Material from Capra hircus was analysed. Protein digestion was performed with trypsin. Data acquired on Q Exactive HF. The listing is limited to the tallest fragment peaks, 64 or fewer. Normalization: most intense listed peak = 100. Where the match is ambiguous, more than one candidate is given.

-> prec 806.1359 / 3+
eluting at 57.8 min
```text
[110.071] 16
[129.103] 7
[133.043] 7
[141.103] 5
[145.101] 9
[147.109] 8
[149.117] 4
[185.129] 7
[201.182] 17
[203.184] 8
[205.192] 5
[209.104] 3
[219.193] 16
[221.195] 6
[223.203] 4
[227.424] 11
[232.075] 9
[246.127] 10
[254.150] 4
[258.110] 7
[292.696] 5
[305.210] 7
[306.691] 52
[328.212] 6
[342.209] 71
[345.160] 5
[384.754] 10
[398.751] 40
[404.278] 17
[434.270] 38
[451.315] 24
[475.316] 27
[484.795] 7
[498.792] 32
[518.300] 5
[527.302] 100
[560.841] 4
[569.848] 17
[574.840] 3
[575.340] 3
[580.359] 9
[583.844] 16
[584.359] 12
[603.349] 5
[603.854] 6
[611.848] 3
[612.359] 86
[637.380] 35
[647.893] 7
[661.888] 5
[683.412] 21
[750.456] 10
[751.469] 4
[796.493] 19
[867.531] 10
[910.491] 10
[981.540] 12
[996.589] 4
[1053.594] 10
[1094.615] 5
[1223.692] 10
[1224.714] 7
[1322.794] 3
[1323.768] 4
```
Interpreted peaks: {"y1 +K(itraq8)": 451.315, "y2 +E": 580.359, "y3 +G": 637.380, "y4 +I": 750.456, "y5 +C(cam)": 910.491, "y6 +A": 981.540, "y7 +I": 1094.615, "b1 +(itraq8)-V": 404.278, "b2 +A": 475.316, "b3^2 +H": 306.691, "b4 +A": 683.412, "b4^2": 342.209, "b5 +L": 796.493, "b5^2": 398.751, "b6 +A": 867.531, "b6^2": 434.270, "b7^2 +E": 498.792, "b8 +G": 1053.594, "b8^2": 527.302, "b9^2 +L": 583.844, "b10 +G": 1223.692, "b10^2": 612.359, "b11^2 +V": 661.888, "b8-H2O^2": 518.300, "b9-H2O^2": 574.840, "b10-H2O^2": 603.349, "internal AL": 185.129, "internal AH": 209.104, "internal AC(cam)": 232.075, "internal AEG": 258.110, "internal IAC(cam)": 345.160, "imm H": 110.071, "imm C(cam)": 133.043, "cleaved tag": 305.210, "b9-H2O^2 M+1": 575.340, "b10-H2O^2 M+1": 603.854}
Peptide matches:
1. (itraq8)-VAHALAEGLGVIAC(cam)IGEK(itraq8), probability 90%
Mods: an iTRAQ 8-plex tag on the N-terminus, carbamidomethylation on C14 and an iTRAQ 8-plex tag on K18
Molecular formula: C93[13C]14H182N28[15N]2O30S
Theoretical neutral mass: 2415.3769 Da
Mass error: +3.7 ppm
Intensity explained: 78%
Measured neutral mass: 2415.386 Da